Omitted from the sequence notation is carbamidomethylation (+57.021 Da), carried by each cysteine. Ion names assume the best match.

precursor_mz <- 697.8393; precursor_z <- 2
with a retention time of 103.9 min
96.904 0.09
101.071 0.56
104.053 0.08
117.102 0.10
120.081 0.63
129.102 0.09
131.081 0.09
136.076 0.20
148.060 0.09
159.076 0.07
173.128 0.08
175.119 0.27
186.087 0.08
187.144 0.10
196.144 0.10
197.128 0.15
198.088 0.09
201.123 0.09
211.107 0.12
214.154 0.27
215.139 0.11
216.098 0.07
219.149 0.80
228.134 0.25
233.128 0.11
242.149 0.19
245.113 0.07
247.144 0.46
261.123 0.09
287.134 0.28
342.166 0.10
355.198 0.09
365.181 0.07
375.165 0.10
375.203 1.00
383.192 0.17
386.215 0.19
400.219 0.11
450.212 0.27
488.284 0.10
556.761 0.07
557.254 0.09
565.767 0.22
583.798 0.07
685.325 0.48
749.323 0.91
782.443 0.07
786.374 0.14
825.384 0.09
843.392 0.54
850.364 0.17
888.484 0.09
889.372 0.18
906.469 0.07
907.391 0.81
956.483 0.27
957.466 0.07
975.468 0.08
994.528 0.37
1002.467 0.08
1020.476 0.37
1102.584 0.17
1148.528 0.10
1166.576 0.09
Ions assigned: 175.12 (y1), 450.21 (y4), 749.32 (y7), 375.17 (y7(2+)), 850.36 (y8), 907.39 (y9), 1020.48 (y10), 1148.53 (y11), 247.14 (b2), 375.20 (b3), 488.28 (b4), 386.22 (y4-CH4SO), 685.33 (y7-CH4SO), 786.37 (y8-CH4SO), 843.39 (y9-CH4SO), 956.48 (y10-CH4SO), 1002.47 (y10-H2O), 565.77 (y11-H2O(2+)), 219.15 (a2), 131.08 (int. GT-CO), 159.08 (int. GT), 214.15 (int. QL-CO), 228.13 (int. VQ), 242.15 (int. QL), 400.22 (int. QLGT), 101.07 (imm. Q), 104.05 (imm. M), 120.08 (imm. F)
Sequence: FVQLGTPSDAGM(ox)R (firm, 99%)
Formula: C59H95N17O20S
Calculated monoisotopic mass: 1393.6660 Da
Precursor error: -1.4 ppm
Cleavages seen: 7 of 12
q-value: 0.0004
Measured neutral mass: 1393.664 Da

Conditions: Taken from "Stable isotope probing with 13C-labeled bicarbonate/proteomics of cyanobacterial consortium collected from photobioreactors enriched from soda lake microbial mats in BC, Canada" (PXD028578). Biological source: Phormidium sp. OSCR. Sample conditions: material: cell pellet; treatment: 13C-bicarbonate (2% 13C); setting: stirred photobioreactor, 16:8 h light:dark. The proteins had been digested by trypsin. Instrument and fragmentation method: Q Exactive, HCD.